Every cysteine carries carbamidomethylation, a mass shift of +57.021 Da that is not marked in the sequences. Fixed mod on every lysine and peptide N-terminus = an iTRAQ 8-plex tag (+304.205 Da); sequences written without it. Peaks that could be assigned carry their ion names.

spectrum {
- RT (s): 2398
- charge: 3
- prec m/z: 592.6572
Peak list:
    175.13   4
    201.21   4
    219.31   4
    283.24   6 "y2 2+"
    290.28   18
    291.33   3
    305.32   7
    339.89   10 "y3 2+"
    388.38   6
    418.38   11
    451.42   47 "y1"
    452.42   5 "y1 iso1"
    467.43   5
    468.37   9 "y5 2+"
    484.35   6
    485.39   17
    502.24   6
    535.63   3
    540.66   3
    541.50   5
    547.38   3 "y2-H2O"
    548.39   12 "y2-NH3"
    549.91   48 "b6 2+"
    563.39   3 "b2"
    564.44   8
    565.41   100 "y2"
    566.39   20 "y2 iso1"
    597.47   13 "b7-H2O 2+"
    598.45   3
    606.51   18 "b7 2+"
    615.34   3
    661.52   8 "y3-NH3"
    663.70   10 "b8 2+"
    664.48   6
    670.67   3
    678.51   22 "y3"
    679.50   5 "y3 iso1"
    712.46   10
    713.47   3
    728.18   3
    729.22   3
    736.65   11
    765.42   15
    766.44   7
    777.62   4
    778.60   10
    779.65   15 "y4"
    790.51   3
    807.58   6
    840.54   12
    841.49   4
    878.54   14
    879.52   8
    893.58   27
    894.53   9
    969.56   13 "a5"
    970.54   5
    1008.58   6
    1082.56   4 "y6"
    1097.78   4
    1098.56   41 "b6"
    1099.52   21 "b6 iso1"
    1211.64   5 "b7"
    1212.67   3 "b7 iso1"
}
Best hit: EEMM[Oxidation]RTLNK
Probability: 70%
Next best: EEM[Oxidation]MRTLNK, 30%
The peaks do not settle the modification site.

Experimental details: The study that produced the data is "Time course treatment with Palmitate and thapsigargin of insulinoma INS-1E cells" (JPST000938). Source organism: Rattus rattus. Sample details: material: INS-1E insulinoma cells; strain: INS-1E. enzyme=trypsin. These are CID spectra acquired on LTQ Orbitrap Velos. Fragment tolerance: 0.5 m/z.